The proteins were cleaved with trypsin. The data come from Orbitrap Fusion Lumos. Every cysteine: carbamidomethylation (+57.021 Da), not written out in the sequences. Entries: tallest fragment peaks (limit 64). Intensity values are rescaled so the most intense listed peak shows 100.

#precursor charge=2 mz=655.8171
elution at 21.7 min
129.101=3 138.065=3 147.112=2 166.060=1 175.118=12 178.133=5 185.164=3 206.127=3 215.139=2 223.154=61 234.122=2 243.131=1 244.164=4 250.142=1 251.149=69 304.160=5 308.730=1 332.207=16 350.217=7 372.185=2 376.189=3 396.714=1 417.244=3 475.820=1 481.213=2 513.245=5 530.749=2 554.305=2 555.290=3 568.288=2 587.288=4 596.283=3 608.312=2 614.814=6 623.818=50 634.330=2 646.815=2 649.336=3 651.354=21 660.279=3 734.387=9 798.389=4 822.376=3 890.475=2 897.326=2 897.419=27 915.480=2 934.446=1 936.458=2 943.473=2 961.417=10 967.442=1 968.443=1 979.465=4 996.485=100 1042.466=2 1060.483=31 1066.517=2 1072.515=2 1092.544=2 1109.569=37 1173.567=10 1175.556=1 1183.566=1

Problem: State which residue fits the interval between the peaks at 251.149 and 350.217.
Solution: Gap 99.068: valine (V), residue mass 99.068.

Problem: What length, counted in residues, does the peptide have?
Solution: Length: 10 residues.

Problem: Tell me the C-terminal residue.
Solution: The residue is arginine (R).

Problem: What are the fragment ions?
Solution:
y8-64 996.485
b2 251.149
a2 223.154
prec-64(2+) 623.818
y9-64 1109.569
y8 1060.483
y7-64 897.419
y5 651.354
b3-18 332.207
y1 175.118
y9 1173.567
y7 961.417
y6-64 734.387
b3 350.217
y2 304.160
b4 513.245
y9(2+) 587.288
y6 798.389
b5 660.279
y9-64(2+) 555.290
b5-64 596.283
y3 417.244
int(LVM(+31.99)) 376.189
y8-18 1042.466
int(IE-28) 215.139
b8-64 943.473
y7(2+) 481.213
y4 554.305
b9-64 1072.515
prec-18(2+) 646.815
y5-17 634.330
y8(2+) 530.749
int(IE) 243.131

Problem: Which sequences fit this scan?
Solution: HLVM(+31.99)M(+15.99)PHIER (fairly high)

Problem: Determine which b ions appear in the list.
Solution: b2, b3, b4 and b5.